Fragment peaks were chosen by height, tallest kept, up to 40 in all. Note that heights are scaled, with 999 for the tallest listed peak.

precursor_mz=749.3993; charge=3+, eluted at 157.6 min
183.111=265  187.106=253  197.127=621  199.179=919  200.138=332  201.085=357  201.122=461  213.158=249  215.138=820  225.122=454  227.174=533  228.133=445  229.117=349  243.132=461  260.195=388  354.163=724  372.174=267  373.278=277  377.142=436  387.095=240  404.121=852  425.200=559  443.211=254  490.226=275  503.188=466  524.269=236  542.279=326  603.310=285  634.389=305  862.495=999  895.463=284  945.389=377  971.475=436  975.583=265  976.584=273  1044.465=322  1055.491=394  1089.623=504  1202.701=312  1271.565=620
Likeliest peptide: ELEAVC[+57.0215]QDVLNLLDNFLIK
Chance of being right: 99%
Not ruled out: none
Chemical formula: C100H164N24O32S; Theoretical neutral mass: 2245.1664 Da; Precursor mass error: +4.3 ppm; Bond coverage: 12 of 18; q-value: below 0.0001; Protein: Tyrosine 3-monooxygenase/tryptophan 5-monooxygenase activation protein gamma (YWHAG, A0A671TRQ4); Protein positions: 92-110; Measured neutral mass: 2245.176 Da; Order taken from the database: E1-L2, C6-D8, L13-D14, N15-F16, I18-K19
Explained peaks: int(LL-28) at 199.18, int(LN-28) at 200.14, int(EA) at 201.09, int(LD-28) at 201.12, int(VL) at 213.16, a2 at 215.14, b2-18 at 225.12, int(LL) at 227.17, int(LN) at 228.13, int(LD) at 229.12, b2 at 243.13, y2 at 260.20, b3-18 at 354.16, b3 at 372.17, y3 at 373.28, int(DNF) at 377.14, int(C[+57.0215]QD) at 404.12, b4-18 at 425.20, b4 at 443.21, int(LDNF) at 490.23, int(VC[+57.0215]QD) at 503.19, b5-18 at 524.27, b5 at 542.28, y5 at 634.39, y7 at 862.50, b8 at 945.39, y8 at 975.58, y8 13C at 976.58, b9 at 1044.47, y9 at 1089.62, y10 at 1202.70

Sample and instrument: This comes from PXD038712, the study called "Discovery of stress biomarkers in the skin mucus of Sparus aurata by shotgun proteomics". This one is from Sparus aurata. Recorded for this sample: material: skin mucus; treatment: hypoxia. The protein sample was treated with trypsin for digestion. Mass spectrometer used: Q Exactive.